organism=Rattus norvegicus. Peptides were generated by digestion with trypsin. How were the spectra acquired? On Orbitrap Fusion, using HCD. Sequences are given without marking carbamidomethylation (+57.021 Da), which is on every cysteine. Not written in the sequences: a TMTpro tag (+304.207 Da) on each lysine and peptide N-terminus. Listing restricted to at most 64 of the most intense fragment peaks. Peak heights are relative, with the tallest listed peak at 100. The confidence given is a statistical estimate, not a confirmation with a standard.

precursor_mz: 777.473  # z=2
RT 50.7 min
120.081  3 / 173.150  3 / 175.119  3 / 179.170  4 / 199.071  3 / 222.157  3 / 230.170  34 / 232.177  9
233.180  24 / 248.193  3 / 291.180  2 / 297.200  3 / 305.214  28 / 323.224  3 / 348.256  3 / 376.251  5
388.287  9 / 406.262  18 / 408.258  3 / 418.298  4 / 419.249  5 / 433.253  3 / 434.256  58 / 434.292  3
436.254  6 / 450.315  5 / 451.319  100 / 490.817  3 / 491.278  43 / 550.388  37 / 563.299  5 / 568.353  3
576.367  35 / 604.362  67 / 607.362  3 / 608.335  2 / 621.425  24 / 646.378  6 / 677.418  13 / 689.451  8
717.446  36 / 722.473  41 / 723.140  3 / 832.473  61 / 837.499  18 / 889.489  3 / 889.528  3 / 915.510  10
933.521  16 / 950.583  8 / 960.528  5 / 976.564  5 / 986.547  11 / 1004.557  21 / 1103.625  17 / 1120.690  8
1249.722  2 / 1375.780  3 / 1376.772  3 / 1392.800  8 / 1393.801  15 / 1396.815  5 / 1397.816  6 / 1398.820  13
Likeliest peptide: EGLIDTAVK (secure, 99%)
Formula: C57[13C]14H122N12[15N]4O21; Theoretical neutral mass: 1552.9322 Da; Intensity explained: 74%; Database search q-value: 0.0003; Protein: DNA-directed RNA polymerase subunit (Polr2a, D4A5A6); Organism: Rattus norvegicus; Measured neutral mass: 1552.931 Da; Residues whose order the peaks leave open: none
Peak annotations: cleaved tag = 305.214, a1 = 406.262, y5²⁺ = 419.249, b1 = 434.256, y1-NH3 = 434.292, y1 = 451.319, b2 = 491.278, y2 = 550.388, a3 = 576.367, b3 = 604.362, y3 = 621.425, a4 = 689.451, b4 = 717.446, y4 = 722.473, b5 = 832.473, y5 = 837.499, b6-H2O = 915.510, b6 = 933.521, y6 = 950.583, a7 = 976.564, b7-H2O = 986.547, b7 = 1004.557, b8 = 1103.625, y8 = 1120.690